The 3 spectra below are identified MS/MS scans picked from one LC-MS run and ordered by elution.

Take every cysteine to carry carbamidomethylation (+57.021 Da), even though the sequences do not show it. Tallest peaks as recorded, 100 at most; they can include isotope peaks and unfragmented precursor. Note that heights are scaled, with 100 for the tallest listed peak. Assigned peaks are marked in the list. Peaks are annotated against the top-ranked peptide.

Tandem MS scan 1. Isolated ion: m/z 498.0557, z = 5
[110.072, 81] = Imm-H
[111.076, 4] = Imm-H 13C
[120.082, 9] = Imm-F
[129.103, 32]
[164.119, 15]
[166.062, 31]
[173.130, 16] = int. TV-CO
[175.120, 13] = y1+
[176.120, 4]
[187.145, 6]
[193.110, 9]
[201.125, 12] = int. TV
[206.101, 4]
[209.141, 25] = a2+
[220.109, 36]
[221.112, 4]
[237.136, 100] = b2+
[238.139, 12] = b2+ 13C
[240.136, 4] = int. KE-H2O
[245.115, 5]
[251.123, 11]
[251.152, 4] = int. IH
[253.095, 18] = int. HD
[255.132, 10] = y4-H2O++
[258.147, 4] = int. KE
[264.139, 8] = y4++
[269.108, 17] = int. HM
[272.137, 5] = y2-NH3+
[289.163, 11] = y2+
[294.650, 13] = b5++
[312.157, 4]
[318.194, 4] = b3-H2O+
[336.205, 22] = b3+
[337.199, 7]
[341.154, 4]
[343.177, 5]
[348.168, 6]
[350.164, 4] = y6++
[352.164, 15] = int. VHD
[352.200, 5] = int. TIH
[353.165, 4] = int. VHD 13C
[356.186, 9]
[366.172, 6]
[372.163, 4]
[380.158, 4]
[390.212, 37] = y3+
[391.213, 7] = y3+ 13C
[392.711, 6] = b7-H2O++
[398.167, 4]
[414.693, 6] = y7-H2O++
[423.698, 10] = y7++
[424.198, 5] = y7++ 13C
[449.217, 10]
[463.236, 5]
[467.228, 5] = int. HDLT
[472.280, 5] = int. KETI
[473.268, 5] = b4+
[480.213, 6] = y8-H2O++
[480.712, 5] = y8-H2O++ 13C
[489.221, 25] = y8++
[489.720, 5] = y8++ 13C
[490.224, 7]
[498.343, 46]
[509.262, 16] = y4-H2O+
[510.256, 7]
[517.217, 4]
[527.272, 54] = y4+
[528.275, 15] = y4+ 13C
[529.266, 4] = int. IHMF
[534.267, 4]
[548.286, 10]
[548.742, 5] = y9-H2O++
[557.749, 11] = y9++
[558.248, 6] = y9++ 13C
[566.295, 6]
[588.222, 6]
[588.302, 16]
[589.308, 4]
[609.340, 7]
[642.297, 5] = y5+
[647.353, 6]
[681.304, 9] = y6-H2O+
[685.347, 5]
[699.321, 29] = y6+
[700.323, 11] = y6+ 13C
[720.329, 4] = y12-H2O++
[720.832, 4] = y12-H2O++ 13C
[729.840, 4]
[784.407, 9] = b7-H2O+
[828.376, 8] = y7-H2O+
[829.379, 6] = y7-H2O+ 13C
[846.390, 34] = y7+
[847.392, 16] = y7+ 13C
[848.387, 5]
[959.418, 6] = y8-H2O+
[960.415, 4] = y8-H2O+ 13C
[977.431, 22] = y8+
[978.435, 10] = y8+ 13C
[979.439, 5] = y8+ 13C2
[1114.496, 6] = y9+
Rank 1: VHVHDLTVKETIHMFGDHTNR
Confidence in the match: 0.99

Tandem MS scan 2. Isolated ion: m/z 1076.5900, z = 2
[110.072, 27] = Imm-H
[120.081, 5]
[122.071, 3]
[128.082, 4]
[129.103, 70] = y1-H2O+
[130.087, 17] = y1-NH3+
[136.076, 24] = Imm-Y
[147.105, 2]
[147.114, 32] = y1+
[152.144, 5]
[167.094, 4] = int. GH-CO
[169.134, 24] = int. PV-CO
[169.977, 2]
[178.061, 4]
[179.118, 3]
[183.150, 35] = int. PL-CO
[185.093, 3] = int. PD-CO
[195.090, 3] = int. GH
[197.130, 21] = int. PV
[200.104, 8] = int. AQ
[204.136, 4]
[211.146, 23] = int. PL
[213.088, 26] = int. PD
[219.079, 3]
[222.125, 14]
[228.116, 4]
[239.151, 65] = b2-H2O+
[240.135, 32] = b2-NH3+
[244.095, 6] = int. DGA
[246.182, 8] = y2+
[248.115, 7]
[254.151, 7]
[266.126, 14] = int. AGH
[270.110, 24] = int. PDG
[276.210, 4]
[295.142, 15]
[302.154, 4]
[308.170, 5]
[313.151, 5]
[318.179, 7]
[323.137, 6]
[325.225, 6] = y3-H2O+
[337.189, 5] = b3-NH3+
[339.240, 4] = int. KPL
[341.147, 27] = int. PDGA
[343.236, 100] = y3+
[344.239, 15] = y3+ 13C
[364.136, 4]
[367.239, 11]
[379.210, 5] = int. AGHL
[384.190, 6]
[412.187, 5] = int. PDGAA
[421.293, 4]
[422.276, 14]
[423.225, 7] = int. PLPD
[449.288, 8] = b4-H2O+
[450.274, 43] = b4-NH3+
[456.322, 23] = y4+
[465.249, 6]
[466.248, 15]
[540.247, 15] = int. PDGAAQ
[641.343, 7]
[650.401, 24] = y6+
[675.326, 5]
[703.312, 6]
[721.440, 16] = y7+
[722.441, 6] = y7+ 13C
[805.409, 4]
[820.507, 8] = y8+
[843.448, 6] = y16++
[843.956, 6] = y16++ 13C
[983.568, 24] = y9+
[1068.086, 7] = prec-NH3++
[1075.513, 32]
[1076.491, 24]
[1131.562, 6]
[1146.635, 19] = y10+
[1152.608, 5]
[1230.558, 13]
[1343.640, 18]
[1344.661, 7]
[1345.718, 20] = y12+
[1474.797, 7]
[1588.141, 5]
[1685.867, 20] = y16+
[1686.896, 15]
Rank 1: QKPLPDGAAQYYVAGHLPVK
Confidence in the match: 0.99

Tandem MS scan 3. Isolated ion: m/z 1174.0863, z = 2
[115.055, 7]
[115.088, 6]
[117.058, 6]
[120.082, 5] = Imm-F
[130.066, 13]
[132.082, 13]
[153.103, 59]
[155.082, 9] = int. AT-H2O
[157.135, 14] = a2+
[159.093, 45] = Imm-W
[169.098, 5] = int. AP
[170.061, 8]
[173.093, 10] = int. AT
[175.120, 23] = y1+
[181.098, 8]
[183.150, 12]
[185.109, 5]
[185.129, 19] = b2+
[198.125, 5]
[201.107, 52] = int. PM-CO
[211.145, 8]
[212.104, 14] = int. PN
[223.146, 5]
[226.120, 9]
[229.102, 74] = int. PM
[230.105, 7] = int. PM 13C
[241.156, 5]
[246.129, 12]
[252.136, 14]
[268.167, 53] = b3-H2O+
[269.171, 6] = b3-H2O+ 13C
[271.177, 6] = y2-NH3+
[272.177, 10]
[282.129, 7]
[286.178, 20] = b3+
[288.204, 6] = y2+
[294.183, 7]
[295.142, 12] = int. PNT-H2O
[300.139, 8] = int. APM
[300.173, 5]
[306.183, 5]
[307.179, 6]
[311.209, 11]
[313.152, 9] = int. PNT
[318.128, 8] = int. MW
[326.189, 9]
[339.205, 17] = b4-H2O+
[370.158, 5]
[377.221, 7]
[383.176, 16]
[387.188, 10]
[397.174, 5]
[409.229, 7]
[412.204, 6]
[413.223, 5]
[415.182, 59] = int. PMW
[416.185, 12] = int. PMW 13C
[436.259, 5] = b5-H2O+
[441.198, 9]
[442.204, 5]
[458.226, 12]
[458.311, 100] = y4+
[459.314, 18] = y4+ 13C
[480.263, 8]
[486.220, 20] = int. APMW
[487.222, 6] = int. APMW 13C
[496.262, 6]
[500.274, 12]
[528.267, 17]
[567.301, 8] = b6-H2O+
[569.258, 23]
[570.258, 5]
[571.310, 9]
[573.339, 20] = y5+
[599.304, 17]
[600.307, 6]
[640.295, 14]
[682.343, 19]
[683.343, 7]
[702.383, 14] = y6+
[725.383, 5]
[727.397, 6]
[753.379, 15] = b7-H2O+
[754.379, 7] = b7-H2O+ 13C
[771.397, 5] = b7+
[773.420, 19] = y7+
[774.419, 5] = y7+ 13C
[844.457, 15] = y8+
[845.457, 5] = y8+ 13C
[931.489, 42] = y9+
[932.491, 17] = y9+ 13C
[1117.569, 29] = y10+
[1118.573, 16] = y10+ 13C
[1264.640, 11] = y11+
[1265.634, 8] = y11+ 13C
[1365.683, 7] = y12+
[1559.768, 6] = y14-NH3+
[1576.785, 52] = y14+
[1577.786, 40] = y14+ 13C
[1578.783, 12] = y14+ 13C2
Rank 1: IATAPMWPNTFWSAAEDGLIR
Confidence in the match: 0.99

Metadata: Organism of origin: Homo sapiens. Cleaved with trypsin. Fragmentation method: HCD.